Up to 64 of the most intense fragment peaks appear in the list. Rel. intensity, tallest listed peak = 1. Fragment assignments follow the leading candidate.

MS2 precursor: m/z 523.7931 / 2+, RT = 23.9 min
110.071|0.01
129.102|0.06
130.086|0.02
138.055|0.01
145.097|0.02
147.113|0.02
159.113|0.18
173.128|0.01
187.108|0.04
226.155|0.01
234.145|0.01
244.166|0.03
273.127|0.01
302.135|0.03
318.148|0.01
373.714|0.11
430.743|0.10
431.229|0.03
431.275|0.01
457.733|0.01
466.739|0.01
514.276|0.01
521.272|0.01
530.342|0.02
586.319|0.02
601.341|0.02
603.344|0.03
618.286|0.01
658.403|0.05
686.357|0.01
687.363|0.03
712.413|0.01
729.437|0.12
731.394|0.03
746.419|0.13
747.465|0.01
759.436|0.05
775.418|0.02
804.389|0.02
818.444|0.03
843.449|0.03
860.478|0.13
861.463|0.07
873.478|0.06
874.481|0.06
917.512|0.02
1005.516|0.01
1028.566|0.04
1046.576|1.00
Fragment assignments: 129.102 = y1-H2O; 130.086 = y1-NH3; 147.113 = y1; 159.113 = a2; 187.108 = b2; 318.148 = b3; 430.743 = y7++; 431.275 = y3; 530.342 = y4; 658.403 = y5; 712.413 = y6-NH3; 729.437 = y6; 843.449 = y7-NH3; 860.478 = y7; 1046.576 = prec
Peptide: SVMAQVRQK
Posterior probability: 0.99
PTMs: none | Formula: C43H79N15O13S | Calculated monoisotopic mass: 1045.5702 Da | Error: +1.3 ppm | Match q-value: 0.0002 | Taxon: Homo sapiens | Precursor neutral mass: 1045.572 Da | Residues whose order the peaks leave open: S1-V2, R7-Q8
Likely co-fragmented peptide: SVDPKNYPK, 2+, precursor 524.28. Ions: 244.166 = y2; 302.135 = b3; 521.272 = y4; 746.419 = y6; 804.389 = b7

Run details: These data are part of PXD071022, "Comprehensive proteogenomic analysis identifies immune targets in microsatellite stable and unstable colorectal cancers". Material from Homo sapiens was analysed. Sample details: material: primary tumor tissue (colon); clinical group: colorectal adenocarcinoma; extract: HLA class I peptides (W6/32 immunoprecipitation). No protease was used to prepare these peptides. The data come from Orbitrap Ascend.